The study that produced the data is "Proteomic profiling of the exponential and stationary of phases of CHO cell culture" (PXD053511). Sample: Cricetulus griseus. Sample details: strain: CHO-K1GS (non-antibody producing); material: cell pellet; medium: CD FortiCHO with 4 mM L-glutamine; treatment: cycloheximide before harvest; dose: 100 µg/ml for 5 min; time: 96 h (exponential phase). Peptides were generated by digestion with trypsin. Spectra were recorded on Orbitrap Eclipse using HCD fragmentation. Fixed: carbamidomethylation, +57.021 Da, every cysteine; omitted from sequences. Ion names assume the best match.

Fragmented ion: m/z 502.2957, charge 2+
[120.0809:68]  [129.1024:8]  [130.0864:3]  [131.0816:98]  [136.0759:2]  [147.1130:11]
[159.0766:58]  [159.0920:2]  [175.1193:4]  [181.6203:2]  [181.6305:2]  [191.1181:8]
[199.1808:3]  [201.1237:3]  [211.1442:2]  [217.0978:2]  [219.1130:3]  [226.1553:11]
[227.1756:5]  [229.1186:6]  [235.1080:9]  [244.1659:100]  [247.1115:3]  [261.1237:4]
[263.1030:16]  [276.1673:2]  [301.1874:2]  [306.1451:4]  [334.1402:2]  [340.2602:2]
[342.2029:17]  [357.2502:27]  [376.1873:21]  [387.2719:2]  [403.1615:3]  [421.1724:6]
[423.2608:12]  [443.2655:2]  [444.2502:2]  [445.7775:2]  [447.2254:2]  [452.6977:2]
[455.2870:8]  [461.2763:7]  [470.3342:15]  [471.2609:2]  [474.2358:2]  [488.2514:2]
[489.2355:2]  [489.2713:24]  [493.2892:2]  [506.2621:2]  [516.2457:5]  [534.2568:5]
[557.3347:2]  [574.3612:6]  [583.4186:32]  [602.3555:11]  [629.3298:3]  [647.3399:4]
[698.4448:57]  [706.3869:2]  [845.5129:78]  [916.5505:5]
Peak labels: 147.11 -> y1 | 244.17 -> y2 | 357.25 -> y3 | 470.33 -> y4 | 583.42 -> y5 | 698.44 -> y6 | 845.51 -> y7 | 423.26 -> y7++ | 916.55 -> y8 | 159.08 -> b2 | 306.15 -> b3 | 421.17 -> b4 | 534.26 -> b5 | 647.34 -> b6 | 129.10 -> y1-H2O | 130.09 -> y1-NH3 | 226.16 -> y2-H2O | 403.16 -> b4-H2O | 516.25 -> b5-H2O | 629.33 -> b6-H2O | 131.08 -> a2 | 506.26 -> a5 | 493.29 -> precursor-H2O++ | 191.12 -> int AF-CO | 199.18 -> int LL-CO | 201.12 -> int DL-CO | 211.14 -> int LP | 219.11 -> int AF | 227.18 -> int LL | 229.12 -> int DL | 235.11 -> int FD-CO | 263.10 -> int FD | 334.14 -> int AFD | 340.26 -> int LLL | 342.20 -> int DLL | 376.19 -> int FDL | 447.23 -> int AFDL | 455.29 -> int DLLL | 489.27 -> int FDLL | 120.08 -> F immonium
Best hit: SAFDLLLPK, 99%
Mods: none
Chemical formula: C48H78N10O13
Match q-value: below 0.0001
Neutral mass: 1002.577 Da
Order not fixed by the main ion series: none